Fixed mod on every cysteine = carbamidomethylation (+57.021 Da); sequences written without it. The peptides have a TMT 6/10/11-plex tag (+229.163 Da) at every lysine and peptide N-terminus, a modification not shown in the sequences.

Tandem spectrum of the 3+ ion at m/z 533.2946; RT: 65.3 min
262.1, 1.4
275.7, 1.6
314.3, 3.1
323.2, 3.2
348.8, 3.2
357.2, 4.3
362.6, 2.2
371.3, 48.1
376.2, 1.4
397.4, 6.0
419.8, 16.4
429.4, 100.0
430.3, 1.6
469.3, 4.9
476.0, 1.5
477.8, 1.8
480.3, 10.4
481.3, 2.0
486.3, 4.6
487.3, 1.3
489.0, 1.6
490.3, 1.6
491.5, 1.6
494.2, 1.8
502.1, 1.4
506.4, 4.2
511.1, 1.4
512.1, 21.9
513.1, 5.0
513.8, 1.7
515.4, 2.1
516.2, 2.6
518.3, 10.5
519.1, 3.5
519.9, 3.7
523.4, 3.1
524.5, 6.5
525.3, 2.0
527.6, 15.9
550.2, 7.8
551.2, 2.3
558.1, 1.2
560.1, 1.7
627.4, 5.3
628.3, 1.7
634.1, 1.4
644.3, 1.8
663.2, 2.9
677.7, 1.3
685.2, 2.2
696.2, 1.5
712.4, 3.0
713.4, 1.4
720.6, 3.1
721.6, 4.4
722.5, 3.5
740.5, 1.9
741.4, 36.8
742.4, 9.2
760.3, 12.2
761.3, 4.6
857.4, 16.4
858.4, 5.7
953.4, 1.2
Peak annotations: y4 550.2 | y6 +PL 760.3 | y7 +P 857.4 | y7^2+ 429.4 | y8^2+ +N 486.3 | b2 +IH 480.3 | b3 +F 627.4 | b3^2+ 314.3 | b4 +N 741.4 | b4^2+ 371.3 | b5^2+ +P 419.8 | b10^2+ 712.4 | precursor-18^3+ 527.6 | b2 iso1 481.3 | y4 iso1 551.2 | b3 iso1 628.3 | b4 iso1 742.4 | y6 iso1 761.3 | y7 iso1 858.4
Candidate peptides:
  IHFNPPLPM[+15.9949]MR: 65%
  IHFNPPLPMM[+15.9949]R: 35%
The doubt is over which residue is modified.
Protein match: Amine oxidase [flavin-containing] B (MAOB, P27338)
Location: 272-282
Organism: Homo sapiens

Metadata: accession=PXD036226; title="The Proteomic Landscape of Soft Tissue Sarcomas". The sample derives from Homo sapiens. The sample: material: formalin-fixed paraffin-embedded tumour tissue; clinical group: soft tissue sarcoma; mixed: 10 sarcoma patient samples plus pooled reference; fraction: high-pH fraction 04. The digesting enzyme was trypsin. Which instrument and fragmentation? Orbitrap Fusion Lumos and CID. Fragment tolerance: 0.5 m/z.